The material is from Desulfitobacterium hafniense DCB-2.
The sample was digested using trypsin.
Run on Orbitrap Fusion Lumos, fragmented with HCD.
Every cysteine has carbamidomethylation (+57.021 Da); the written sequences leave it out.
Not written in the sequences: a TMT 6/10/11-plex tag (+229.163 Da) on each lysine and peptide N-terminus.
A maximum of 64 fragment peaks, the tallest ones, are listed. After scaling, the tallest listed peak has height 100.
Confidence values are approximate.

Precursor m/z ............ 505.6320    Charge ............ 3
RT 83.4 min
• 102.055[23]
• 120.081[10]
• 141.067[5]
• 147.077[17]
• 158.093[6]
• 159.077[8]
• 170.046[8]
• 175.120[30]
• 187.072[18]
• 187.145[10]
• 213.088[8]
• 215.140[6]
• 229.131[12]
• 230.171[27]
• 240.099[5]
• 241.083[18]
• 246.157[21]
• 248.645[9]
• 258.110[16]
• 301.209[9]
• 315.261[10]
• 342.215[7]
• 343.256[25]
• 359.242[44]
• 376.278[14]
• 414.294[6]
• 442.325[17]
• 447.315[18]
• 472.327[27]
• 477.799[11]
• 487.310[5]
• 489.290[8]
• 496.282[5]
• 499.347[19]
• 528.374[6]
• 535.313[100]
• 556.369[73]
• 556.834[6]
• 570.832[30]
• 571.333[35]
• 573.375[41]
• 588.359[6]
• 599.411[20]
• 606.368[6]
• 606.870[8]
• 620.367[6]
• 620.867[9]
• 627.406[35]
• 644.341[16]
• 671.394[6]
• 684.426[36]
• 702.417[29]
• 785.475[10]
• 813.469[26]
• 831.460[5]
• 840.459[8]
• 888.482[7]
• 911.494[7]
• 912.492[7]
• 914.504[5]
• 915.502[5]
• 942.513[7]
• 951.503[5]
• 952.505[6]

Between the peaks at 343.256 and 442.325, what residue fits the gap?
Delta = 99.069; match: valine (V) (residue mass 99.068).

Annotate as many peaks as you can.
175.120 y1 +R | 246.157 y2 +A | 359.242 y3 +I | 472.327 y4 +I | 573.375 y5 +T | 702.417 y6 +E | 831.460 y7 +E | 888.482 y8 +G | 343.256 b1 +L | 442.325 b2 +V | 499.347 b3 +G | 556.369 b4 +G | 627.406 b5 +A | 684.426 b6 +G | 813.469 b7 +E | 942.513 b8 +E | 158.093 y1-NH3 | 229.131 y2-NH3 | 342.215 y3-NH3 | 315.261 a1 | 528.374 a4 | 599.411 a5 | 785.475 a7 | 159.077 internal GE-CO | 187.072 internal GE | 187.145 internal TI-CO | 215.140 internal TI | 240.099 internal AGE-H2O | 258.110 internal AGE | 102.055 imm. E | 230.171 tag ion

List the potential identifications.
LVGGAGEETIIAR
ID confidence: 99%

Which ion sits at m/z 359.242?
m/z 359.242: y3, the last 3 residues (IAR), charge 1+.

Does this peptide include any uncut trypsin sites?
There are none.

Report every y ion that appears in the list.
y1, y2, y3, y4, y5, y6, y7 and y8.

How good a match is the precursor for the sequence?
Against the calculated m/z of 505.6295, the error is +4.9 ppm.